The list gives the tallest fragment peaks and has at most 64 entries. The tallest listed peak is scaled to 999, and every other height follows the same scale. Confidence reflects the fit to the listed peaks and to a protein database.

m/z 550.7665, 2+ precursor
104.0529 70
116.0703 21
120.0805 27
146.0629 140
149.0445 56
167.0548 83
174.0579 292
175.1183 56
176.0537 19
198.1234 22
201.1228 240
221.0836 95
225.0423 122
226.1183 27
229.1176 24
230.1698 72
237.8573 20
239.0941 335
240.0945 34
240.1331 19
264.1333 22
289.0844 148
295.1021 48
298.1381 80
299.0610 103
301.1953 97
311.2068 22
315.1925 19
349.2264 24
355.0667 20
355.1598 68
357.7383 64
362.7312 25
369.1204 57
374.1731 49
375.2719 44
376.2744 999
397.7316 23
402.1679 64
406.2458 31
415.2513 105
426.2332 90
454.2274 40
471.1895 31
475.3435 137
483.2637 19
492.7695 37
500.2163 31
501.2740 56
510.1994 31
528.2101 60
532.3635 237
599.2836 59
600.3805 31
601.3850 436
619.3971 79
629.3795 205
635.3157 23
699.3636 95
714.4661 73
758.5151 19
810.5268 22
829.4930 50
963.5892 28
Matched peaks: 104.0529 (imm. M); 146.0629 (a_1); 174.0579 (b_1); 201.1228 (internal-DI-CO); 229.1176 (internal-DI); 230.1698 (cleaved tag); 289.0844 (b_2); 301.1953 (y_4-H3PO4++); 357.7383 (y_5-H3PO4++); 374.1731 (a_3); 376.2744 (y_1); 402.1679 (b_3); 415.2513 (y_6-H3PO4++); 471.1895 (b_4-H3PO4); 475.3435 (y_2); 528.2101 (b_5-H3PO4); 532.3635 (y_3); 601.3850 (y_4-H3PO4); 699.3636 (y_4); 714.4661 (y_5-H3PO4); 829.4930 (y_6-H3PO4)
Peptide call: [Acetyl]-MDIS[Phospho]GVK[TMT6plex]
Estimated confidence: 99%
Calculated monoisotopic mass: 1099.5188 Da; Precursor mass error: -0.3 ppm; Explained intensity: 60%; Backbone bonds with an ion: 6 of 6; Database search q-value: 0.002; Protein match: Spectrin alpha chain, non-erythrocytic 1 (sptan1, A0A8M9PQF2); Taxon: Danio rerio

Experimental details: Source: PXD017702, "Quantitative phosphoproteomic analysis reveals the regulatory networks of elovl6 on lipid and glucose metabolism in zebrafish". Taxon: Danio rerio. Sample conditions: material: liver; extract: IMAC phosphopeptide enrichment; tmt mix: wild type and elovl6 knockout livers. Peptides were generated by digestion with trypsin. Measured on Q Exactive Plus (HCD).